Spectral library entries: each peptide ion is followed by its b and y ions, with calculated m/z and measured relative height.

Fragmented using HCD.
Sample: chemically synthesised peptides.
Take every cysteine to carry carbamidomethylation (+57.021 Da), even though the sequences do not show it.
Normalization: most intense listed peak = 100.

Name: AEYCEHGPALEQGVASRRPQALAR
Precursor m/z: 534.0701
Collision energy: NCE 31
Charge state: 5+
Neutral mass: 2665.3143
Mass height annotation
626.354 100 y(18)^3
672.040 46 y(19)^3
607.346 41 y(17)^3
201.087 31 b(2)
715.054 29 y(20)^3
470.608 20 y(13)^3
513.622 12 y(14)^3
551.317 10 y(15)^3
574.996 10 y(16)^3
768.398 9 y(21)^3
175.119 5 y(1)
939.027 4 y(18)^2
427.921 3 y(12)^3
655.389 3 y(6)
705.408 2 y(13)^2
910.516 2 y(17)^2
769.929 1 y(14)^2
//

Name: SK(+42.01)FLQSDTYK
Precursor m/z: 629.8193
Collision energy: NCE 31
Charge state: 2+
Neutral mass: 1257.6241
Mass height annotation
1001.494 100 y(8)
258.145 72 b(2)
854.425 45 y(7)
405.213 33 b(3)
741.341 25 y(6)
613.283 24 y(5)
411.224 12 y(3)
526.251 6 y(4)
310.176 5 y(2)
147.113 4 y(1)
586.303 3 y(9)^2
518.297 2 b(4)
//

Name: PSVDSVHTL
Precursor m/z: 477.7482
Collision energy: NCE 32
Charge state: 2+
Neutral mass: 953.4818
Mass height annotation
370.208 100 y(3)
185.092 91 b(2)
857.436 86 y(8)
361.677 61 b(7)^2
233.150 56 y(2)
671.336 39 y(6)
770.404 37 y(7)
399.187 34 b(4)
412.201 26 b(8)^2
556.309 20 y(5)
132.102 16 y(1)
486.219 15 b(5)
585.288 13 b(6)
284.160 11 b(3)
722.347 8 b(7)
//

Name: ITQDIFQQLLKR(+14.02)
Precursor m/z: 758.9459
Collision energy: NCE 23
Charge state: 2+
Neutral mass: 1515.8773
Mass height annotation
651.880 100 y(10)^2
946.583 95 y(7)
702.404 91 y(11)^2
458.225 47 b(4)
189.135 35 y(1)
799.515 34 y(6)
671.456 29 y(5)
1174.694 28 y(9)
1059.667 23 y(8)
317.230 22 y(2)
1302.753 20 y(10)
571.309 19 b(5)
530.337 11 y(8)^2
430.314 10 y(3)
543.398 8 y(4)
587.851 8 y(9)^2
1087.578 7 b(9)
1200.662 7 b(10)
215.139 6 b(2)
//

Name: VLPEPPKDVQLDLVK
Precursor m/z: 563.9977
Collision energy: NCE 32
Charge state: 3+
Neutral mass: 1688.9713
Mass height annotation
626.369 100 y(11)^2
739.417 10 y(13)^2
577.843 7 y(10)^2
213.160 6 b(2)
147.113 4 y(1)
1154.678 3 y(10)
1251.731 3 y(11)
246.181 2 y(2)
359.265 2 y(3)
587.376 2 y(5)
690.890 2 y(12)^2
715.435 2 y(6)
929.530 2 y(8)
529.316 1 y(9)^2
814.503 1 y(7)
//

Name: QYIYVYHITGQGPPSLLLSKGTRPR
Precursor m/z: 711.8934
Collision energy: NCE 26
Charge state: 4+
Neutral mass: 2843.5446
Mass height annotation
883.008 100 y(17)^2
814.120 88 y(22)^3
739.944 60 y(14)^2
851.815 55 y(23)^3
711.433 45 y(13)^2
832.484 41 y(16)^2
759.766 39 y(21)^3
726.743 36 y(20)^3
662.907 34 y(12)^2
939.550 28 y(18)^2
672.388 24 y(19)^3
474.624 21 y(13)^3
292.129 18 b(2)
803.973 14 y(15)^2
405.213 12 b(3)
906.169 10 y(24)^3
683.843 7 b(11)^2
175.119 6 y(1)
493.632 6 y(14)^3
586.342 4 y(5)
1008.079 4 y(19)^2
614.380 3 y(11)^2
//

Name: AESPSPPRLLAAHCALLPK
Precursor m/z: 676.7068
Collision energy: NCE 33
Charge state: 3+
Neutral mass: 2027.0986
Mass height annotation
244.166 100 y(2)
201.087 72 b(2)
778.958 46 y(14)^2
871.001 46 y(16)^2
914.517 45 y(17)^2
822.474 33 y(15)^2
836.435 21 b(16)^2
147.113 19 y(1)
701.401 19 y(6)
288.119 15 b(3)
357.250 13 y(3)
419.734 12 y(7)^2
744.375 12 b(14)^2
1190.653 10 b(12)
664.359 6 b(13)^2
892.977 6 b(17)^2
455.252 3 y(8)^2
541.371 3 y(5)
838.460 3 y(7)
909.497 3 y(8)
980.535 3 y(9)
//

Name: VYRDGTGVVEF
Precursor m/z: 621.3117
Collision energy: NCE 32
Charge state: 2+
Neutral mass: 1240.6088
Mass height annotation
848.426 100 b(8)
947.495 68 b(9)
749.358 41 b(7)
166.086 38 y(1)
1076.537 28 b(10)
263.139 5 b(2)
295.129 5 y(2)
375.182 4 b(7)^2
424.717 4 b(8)^2
979.484 4 y(9)
692.336 3 b(6)
394.197 2 y(3)
419.240 2 b(3)
1142.548 2 y(10)
//

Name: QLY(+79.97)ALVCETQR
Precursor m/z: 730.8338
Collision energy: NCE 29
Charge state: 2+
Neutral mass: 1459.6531
Mass height annotation
693.298 100 y(5)
792.367 87 y(6)
905.451 42 y(7)
1219.518 40 y(9)
976.488 38 y(8)
533.268 20 y(4)
175.119 15 y(1)
242.150 15 b(2)
404.225 14 y(3)
556.217 10 b(4)
303.178 4 y(2)
485.180 4 b(3)
//

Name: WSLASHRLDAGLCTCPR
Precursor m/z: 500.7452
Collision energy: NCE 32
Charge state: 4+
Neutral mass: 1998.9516
Mass height annotation
533.250 100 y(4)
597.804 83 b(11)^2
693.281 53 y(5)
272.172 45 y(2)
432.202 34 y(3)
654.346 22 b(12)^2
175.119 15 y(1)
274.119 11 b(2)
347.144 11 y(5)^2
533.775 10 b(9)^2
569.294 7 b(10)^2
807.385 7 y(14)^2
1194.601 7 b(11)
734.362 5 b(13)^2
771.867 5 y(13)^2
387.203 4 b(3)
476.262 4 b(8)^2
136.589 3 y(2)^2
216.605 3 y(3)^2
267.129 3 y(4)^2
605.298 2 y(16)^3
398.872 1 b(11)^3
419.720 1 b(7)^2
440.217 1 y(11)^3
576.287 1 y(15)^3
728.351 1 y(12)^2
838.432 1 b(7)
//

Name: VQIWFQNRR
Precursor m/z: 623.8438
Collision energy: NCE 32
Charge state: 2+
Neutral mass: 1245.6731
Mass height annotation
228.134 100 b(2)
175.119 27 y(1)
341.218 24 b(3)
574.310 22 y(8)^2
510.280 19 y(7)^2
453.738 12 y(6)^2
906.469 12 y(6)
720.390 8 y(5)
1019.553 8 y(7)
1072.569 8 b(8)
527.298 6 b(4)
573.322 4 y(4)
331.220 3 y(2)
674.366 3 b(5)
360.699 2 y(5)^2
//

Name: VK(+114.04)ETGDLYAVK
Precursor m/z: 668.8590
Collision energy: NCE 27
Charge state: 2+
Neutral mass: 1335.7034
Mass height annotation
995.504 100 y(9)
619.325 55 y(10)^2
866.462 38 y(8)
342.214 19 b(2)
765.414 14 y(7)
471.256 13 b(3)
1091.537 12 b(9)
147.113 10 y(1)
317.218 10 y(3)
593.366 10 y(5)
246.181 9 y(2)
857.436 8 b(7)
1020.500 6 b(8)
1190.605 6 b(10)
480.282 5 y(4)
546.272 5 b(9)^2
510.753 4 b(8)^2
572.304 4 b(4)
744.352 4 b(6)
1237.642 3 y(10)
708.393 2 y(6)
429.222 1 b(7)^2
//

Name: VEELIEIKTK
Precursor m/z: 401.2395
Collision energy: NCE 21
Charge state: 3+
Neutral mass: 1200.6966
Mass height annotation
551.821 100 y(9)^2
487.300 88 y(8)^2
229.118 46 b(2)
618.382 35 y(5)
731.466 23 y(6)
422.779 16 y(7)^2
489.340 16 y(4)
245.173 12 y(4)^2
366.237 12 y(6)^2
376.255 11 y(3)
471.245 10 b(4)
844.550 9 y(7)
358.161 7 b(3)
248.160 6 y(2)
309.695 4 y(5)^2
147.113 3 y(1)
584.329 3 b(5)
713.372 2 b(6)
//